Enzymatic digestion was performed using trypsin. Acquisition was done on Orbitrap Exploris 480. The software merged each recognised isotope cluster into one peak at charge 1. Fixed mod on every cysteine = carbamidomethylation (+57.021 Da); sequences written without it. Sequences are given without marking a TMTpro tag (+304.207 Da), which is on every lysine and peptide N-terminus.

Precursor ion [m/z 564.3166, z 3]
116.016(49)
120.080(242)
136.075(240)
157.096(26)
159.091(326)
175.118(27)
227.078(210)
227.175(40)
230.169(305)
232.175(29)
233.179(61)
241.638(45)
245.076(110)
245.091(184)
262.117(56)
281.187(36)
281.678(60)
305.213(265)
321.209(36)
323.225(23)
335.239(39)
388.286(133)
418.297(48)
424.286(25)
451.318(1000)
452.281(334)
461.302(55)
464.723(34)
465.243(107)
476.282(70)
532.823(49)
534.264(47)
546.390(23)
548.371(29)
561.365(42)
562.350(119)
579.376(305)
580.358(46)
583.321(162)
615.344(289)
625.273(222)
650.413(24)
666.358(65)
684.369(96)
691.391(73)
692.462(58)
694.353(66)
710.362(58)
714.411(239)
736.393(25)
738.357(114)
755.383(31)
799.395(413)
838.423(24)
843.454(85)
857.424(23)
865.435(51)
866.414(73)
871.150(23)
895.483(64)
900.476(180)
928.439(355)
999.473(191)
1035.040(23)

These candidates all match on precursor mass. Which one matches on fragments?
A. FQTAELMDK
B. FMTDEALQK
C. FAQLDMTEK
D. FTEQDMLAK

Answer: B (FMTDEALQK). Matching b and y ions: 2 for A, 9 for B, 3 for C and 2 for D.

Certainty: near certain, 99%
Fragment assignments: {"F immonium": 120.080, "internal DE": 245.076, "y2-NH3²⁺": 281.678, "tag ion": 305.213, "a1": 424.286, "y1": 451.318, "b1": 452.281, "y2-H2O": 561.365, "y2-NH3": 562.350, "y2": 579.376, "b2": 583.321, "b3-H2O": 666.358, "b3": 684.369, "y3": 692.462, "b4": 799.395, "b5": 928.439, "b6": 999.473}